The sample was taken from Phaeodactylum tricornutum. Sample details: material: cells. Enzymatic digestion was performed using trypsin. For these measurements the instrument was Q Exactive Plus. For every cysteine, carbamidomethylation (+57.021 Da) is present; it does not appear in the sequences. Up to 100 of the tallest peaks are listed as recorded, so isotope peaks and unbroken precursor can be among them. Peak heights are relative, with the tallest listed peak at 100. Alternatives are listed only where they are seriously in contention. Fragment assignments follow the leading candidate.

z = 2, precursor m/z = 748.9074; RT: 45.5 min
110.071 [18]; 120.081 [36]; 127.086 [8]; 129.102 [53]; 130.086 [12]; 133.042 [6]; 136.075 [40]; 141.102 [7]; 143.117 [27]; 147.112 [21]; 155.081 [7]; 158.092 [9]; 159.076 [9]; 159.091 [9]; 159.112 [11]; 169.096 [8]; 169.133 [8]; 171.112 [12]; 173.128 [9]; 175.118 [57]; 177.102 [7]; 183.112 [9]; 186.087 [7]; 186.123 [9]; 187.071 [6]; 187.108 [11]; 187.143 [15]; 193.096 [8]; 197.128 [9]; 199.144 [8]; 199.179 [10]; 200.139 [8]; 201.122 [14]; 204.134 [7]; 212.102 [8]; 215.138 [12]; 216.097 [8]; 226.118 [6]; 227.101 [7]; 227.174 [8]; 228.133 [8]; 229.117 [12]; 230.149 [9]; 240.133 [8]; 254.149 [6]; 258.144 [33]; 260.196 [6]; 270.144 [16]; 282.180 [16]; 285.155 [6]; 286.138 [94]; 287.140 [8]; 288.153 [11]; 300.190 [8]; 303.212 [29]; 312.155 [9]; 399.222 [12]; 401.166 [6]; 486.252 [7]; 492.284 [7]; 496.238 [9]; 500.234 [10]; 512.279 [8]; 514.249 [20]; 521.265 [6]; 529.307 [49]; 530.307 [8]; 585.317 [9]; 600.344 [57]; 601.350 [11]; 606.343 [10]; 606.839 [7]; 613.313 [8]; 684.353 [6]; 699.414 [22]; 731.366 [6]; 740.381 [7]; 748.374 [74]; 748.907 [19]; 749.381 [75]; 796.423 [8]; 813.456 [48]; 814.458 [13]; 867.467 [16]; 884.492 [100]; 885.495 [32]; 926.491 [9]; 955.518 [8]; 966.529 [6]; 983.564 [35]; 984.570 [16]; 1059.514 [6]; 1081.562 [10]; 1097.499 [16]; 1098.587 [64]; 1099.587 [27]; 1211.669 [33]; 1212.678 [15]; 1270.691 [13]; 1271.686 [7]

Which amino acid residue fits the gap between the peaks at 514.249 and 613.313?
The interval measures 99.064 and matches valine (V), residue mass 99.068.

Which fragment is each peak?
175.118 (y1 +R), 303.212 (y2 +K), 529.307 (y4 +PE), 600.344 (y5 +A), 699.414 (y6 +V), 813.456 (y7 +N), 884.492 (y8 +A), 983.564 (y9 +V), 492.284 (y9++), 1098.587 (y10 +D), 1211.669 (y11 +L), 606.343 (y11++), 286.138 (b3 +DGI), 399.222 (b4 +L), 514.249 (b5 +D), 613.313 (b6 +V), 684.353 (b7 +A), 158.092 (y1-NH3), 512.279 (y4-NH3), 796.423 (y7-NH3), 867.467 (y8-NH3), 966.529 (y9-NH3), 1081.562 (y10-NH3), 496.238 (b5-H2O), 258.144 (a3), 486.252 (a5), 748.907 (precursor++), 141.102 (internal AP-CO), 143.117 (internal GI-CO), 169.096 (internal AP), 171.112 (internal GI), 186.087 (internal AN), 199.179 (internal IL-CO), 201.122 (internal LD-CO), 227.101 (internal PE), 227.174 (internal IL), 229.117 (internal LD), 285.155 (internal VAN), 287.140 (b3 isotope), 530.307 (y4 isotope), 601.350 (y5 isotope), 814.458 (y7 isotope), 885.495 (y8 isotope), 984.570 (y9 isotope), 1099.587 (y10 isotope), 1212.678 (y11 isotope)

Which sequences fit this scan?
DGILDVANVAPEKR [0.99]

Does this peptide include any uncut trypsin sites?
1 skipped, after K13.